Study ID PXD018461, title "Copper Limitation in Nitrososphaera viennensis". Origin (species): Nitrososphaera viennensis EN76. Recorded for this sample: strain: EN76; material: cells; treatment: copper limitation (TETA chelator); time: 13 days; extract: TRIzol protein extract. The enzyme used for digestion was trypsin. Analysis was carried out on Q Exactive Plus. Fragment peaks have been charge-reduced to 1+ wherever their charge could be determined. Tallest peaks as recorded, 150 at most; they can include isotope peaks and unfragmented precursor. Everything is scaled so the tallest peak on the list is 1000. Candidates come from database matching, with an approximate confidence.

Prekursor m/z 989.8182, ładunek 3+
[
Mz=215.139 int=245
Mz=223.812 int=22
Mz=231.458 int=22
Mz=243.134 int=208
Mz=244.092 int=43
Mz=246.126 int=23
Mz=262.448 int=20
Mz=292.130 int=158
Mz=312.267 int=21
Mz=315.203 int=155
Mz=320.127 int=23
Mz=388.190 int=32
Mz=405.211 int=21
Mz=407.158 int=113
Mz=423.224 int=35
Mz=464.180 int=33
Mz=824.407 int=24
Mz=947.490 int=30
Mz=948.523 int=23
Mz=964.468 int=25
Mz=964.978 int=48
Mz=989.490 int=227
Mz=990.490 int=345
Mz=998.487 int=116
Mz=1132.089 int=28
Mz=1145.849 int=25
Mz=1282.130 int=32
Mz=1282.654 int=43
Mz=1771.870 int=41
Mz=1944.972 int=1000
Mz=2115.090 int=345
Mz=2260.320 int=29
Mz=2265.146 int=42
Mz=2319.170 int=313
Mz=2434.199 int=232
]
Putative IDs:
1) ELYQDGFGIPSLVAVHQDHTGRAWDR | very likely, 90%
Modifications: none | Elemental formula: C132H195N39O40 | Theoretical neutral mass: 2966.4424 Da | Matched intensity: 70% | Bond coverage: 7 of 25 | Organism: Nitrososphaera viennensis | Residues whose order the peaks leave open: E1-L2, Y3-Q4, G6-F7, G8-I9, P10-L12, V13-D18, H19-R26
Matched peaks: 998.487 -> y8, 824.407 -> y14^2, 1944.972 -> y17, 2115.090 -> y19, 2319.170 -> y21, 2434.199 -> y22, 243.134 -> b2, 388.190 -> b3-H2O, 215.139 -> a2, 244.092 -> int(QD), 292.130 -> int(YQ), 405.211 -> int(LYQ), 407.158 -> int(YQD), 464.180 -> int(YQDG)